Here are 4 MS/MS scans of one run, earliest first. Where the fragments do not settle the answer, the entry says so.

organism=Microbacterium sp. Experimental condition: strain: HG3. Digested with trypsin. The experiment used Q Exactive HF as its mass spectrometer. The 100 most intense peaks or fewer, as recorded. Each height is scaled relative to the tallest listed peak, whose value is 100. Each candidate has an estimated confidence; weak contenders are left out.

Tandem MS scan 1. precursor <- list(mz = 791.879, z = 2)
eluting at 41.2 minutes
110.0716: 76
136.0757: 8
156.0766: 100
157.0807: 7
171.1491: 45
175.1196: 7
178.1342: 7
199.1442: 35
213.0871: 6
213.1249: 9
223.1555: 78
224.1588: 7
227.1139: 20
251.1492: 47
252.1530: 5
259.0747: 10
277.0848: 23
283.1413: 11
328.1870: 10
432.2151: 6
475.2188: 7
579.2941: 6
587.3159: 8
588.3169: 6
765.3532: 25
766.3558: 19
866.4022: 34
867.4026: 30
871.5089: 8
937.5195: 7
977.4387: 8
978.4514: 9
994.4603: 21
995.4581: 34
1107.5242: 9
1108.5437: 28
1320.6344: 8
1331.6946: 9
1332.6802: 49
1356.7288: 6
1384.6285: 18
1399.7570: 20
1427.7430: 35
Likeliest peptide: no reliable match

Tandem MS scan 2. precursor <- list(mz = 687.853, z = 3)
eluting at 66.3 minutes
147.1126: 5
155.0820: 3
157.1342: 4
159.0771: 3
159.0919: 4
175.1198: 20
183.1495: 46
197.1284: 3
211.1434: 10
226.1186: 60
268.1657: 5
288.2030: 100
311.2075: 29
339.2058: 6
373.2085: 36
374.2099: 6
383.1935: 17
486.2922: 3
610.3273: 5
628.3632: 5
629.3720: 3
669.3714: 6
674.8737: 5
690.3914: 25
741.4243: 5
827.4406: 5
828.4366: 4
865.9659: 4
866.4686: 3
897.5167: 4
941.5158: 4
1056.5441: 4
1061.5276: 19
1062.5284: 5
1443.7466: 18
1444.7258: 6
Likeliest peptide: unassigned

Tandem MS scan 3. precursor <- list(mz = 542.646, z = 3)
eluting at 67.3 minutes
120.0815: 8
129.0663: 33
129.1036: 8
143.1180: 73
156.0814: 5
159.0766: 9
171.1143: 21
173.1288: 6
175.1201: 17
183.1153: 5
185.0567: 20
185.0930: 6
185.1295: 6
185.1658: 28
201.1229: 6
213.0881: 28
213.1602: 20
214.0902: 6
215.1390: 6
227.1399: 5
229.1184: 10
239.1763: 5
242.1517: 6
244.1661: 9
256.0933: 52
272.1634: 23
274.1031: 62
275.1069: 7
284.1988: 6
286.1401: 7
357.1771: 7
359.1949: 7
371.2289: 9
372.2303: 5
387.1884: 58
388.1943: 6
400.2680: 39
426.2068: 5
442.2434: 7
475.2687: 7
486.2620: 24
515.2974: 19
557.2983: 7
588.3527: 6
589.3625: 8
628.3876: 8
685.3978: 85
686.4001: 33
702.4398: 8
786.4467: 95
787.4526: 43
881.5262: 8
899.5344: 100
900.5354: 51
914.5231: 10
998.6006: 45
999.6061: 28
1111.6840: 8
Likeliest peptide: AGIDSALVLTGIDRPK - 99%
Modified residues: none
Intensity explained: 84%
Bond coverage: 12 of 15
Peak labels: y2 +PK at 244.1661 | y3 +R at 400.2680 | y4 +D at 515.2974 | y5 +I at 628.3876 | y6 +G at 685.3978 | y7 +T at 786.4467 | y8 +L at 899.5344 | y9 +V at 998.6006 | y10 +L at 1111.6840 | b2 +AG at 129.0663 | b3 +I at 242.1517 | b4 +D at 357.1771 | y1-H2O at 129.1036 | y2-NH3 at 227.1399 | y8-H2O at 881.5262 | internal-GI-CO at 143.1180 | internal-SA at 159.0766 | internal-GI at 171.1143 | internal-AL at 185.1295 | internal-LV-CO at 185.1658 | internal-ID-CO at 201.1229 | internal-LV at 213.1602 | internal-LT at 215.1390 | internal-ID at 229.1184 | internal-DSA-H2O at 256.0933 | internal-SAL at 272.1634 | internal-DSA at 274.1031 | internal-ALV at 284.1988 | internal-GID at 286.1401 | internal-SALV at 371.2289 | internal-IDSA at 387.1884 | internal-GIDR at 442.2434 | internal-DSA iso1 at 275.1069 | internal-IDSA iso1 at 388.1943 | y6 iso1 at 686.4001 | y7 iso1 at 787.4526 | y8 iso1 at 900.5354 | y9 iso1 at 999.6061

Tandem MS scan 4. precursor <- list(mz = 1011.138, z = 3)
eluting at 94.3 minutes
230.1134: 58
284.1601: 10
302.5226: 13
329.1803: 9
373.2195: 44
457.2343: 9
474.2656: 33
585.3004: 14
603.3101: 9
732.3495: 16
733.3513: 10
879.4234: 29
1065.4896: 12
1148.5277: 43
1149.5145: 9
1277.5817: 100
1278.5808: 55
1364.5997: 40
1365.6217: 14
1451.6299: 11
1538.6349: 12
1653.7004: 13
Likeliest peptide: none found